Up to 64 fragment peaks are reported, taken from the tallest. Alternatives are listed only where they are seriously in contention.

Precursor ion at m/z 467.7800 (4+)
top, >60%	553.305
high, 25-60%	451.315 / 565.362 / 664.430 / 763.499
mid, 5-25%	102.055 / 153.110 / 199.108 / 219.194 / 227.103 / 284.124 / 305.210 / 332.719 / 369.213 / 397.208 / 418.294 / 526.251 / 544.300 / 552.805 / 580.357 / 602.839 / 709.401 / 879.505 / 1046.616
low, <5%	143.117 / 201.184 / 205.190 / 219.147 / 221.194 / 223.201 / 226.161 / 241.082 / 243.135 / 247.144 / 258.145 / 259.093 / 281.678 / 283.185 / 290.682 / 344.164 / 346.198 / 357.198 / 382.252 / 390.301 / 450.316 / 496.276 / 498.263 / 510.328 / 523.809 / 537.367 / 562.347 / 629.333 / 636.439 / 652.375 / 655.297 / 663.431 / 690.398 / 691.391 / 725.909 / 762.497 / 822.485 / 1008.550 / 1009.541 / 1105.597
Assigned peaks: y1+ 451.315, y1++ 226.161, y2+ 580.357, y2++ 290.682, y3+ 709.401, y4+ 822.485, y5+ 879.505, y6+ 1008.550, y7+ 1105.597, y7++ 553.305, y8++ 602.839, y9++ 652.375, y10++ 725.909, b1+ 418.294, b2+ 565.362, b3+ 664.430, b4+ 763.499, b7+ 1046.616, y2-H2O+ 562.347, y2-H2O++ 281.678, y3-H2O+ 691.391, y3-H2O++ 346.198, y7-H2O++ 544.300, a1+ 390.301, a2+ 537.367, a3+ 636.439, internal-PE-CO 199.108, internal-FV-CO 219.147, internal-PE 227.103, internal-EE-H2O 241.082, internal-LE 243.135, internal-FV 247.144, internal-EE 259.093, internal-PEG 284.124, internal-PEGL 397.208, internal-PEGLE 526.251, immonium E 102.055, whole tag 305.210
Peptide call: [iTRAQ8plex]-LFVVPEGLEEK[iTRAQ8plex] (99%)
PTMs: an iTRAQ 8-plex tag on the N-terminus and an iTRAQ 8-plex tag on K11
Molecular formula: C73[13C]14H142N18[15N]2O24
Calculated monoisotopic mass: 1867.0916 Da
Mass error: -0.4 ppm
Explained intensity: 87%
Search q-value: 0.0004
Source protein: Enoyl reductase (ER) domain-containing protein (PHATRDRAFT_30246, B7GA85)
Order not fixed by the main ion series: none

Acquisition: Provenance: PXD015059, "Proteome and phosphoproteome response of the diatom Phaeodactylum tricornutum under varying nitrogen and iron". Sampled organism(s): Phaeodactylum tricornutum. The sample: material: cells. enzyme=trypsin. MS instrument: LTQ Orbitrap Velos.